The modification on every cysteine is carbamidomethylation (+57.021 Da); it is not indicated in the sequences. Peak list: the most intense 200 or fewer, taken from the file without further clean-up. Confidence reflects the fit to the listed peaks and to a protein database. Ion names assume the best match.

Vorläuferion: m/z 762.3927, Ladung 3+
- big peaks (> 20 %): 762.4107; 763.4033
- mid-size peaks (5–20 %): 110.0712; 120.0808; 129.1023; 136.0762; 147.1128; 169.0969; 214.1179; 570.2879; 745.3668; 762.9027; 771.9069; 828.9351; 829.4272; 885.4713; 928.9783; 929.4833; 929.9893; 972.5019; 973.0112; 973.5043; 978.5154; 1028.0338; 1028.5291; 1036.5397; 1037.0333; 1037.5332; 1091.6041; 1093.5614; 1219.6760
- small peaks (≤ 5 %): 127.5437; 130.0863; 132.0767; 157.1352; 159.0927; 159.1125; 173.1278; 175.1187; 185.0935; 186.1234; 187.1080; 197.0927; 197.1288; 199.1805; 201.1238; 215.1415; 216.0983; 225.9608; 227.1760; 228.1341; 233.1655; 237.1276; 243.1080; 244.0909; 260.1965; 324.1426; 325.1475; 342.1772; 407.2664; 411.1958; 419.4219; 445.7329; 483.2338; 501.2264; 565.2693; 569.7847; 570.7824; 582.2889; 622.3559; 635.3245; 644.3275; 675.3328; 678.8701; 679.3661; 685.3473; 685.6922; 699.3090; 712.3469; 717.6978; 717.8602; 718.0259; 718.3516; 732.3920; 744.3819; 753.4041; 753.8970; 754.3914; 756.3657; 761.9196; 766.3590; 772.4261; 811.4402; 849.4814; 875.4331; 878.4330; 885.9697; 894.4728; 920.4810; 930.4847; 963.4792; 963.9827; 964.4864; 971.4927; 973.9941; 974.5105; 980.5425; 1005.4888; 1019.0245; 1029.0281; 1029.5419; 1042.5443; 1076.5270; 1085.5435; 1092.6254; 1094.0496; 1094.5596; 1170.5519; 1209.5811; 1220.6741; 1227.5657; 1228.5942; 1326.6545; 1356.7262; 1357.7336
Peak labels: y1 at 147.1128 | y2 at 260.1965 | y3 at 407.2664 | y5 at 622.3559 | y7 at 849.4814 | y8 at 978.5154 | y9 at 1091.6041 | y10 at 1219.6760 | y11 at 1356.7262 | y11 2+ at 678.8701 | y12 2+ at 771.9069 | y13 2+ at 828.9351 | y14 2+ at 885.4713 | y15 2+ at 928.9783 | y16 2+ at 972.5019 | y17 2+ at 1036.5397 | y18 2+ at 1093.5614 | b2 at 214.1179 | b3 at 342.1772 | y1-H2O at 129.1023 | y1-NH3 at 130.0863 | y15-NH3 2+ at 920.4810 | y17-NH3 2+ at 1028.0338 | b2-NH3 at 197.0927 | b3-NH3 at 325.1475 | b4-H2O at 411.1958 | a2 at 186.1234 | SL-CO internal at 173.1278 | SL internal at 201.1238 | QS internal at 216.0983 | LN internal at 228.1341 | NQ internal at 243.1080 | EN internal at 244.0909 | WH internal at 324.1426 | immonium H at 110.0712 | immonium F at 120.0808 | immonium W at 159.0927 | y11 2+ M+1 at 679.3661 | y14 2+ M+1 at 885.9697 | y15 2+ M+1 at 929.4833 | y15 2+ M+2 at 929.9893 | y15 2+ M+3 at 930.4847 | y16 2+ M+1 at 973.0112 | y16 2+ M+2 at 973.5043 | y17-NH3 2+ M+1 at 1028.5291 | y17-NH3 2+ M+2 at 1029.0281 | y17 2+ M+1 at 1037.0333 | y17 2+ M+2 at 1037.5332 | y10 M+1 at 1220.6741 | y11 M+1 at 1357.7336
ID: VNQSSLNWHQLENLTNFIK (0.99)
Elemental formula: C102H157N29O31
Theoretical neutral mass: 2284.1600 Da
Explained intensity: 41%
Measured neutral mass: 2284.156 Da
Residues whose order the peaks leave open: N13-L14, T15-N16

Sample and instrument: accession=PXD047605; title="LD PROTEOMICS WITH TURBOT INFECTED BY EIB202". Derived from Scophthalmus maximus. Conditions of this sample: material: liver lipid droplets; time: 48 hours post-injection; treatment: PBS injection (control). Protein digestion was performed with trypsin. Measured on Q Exactive HF (HCD).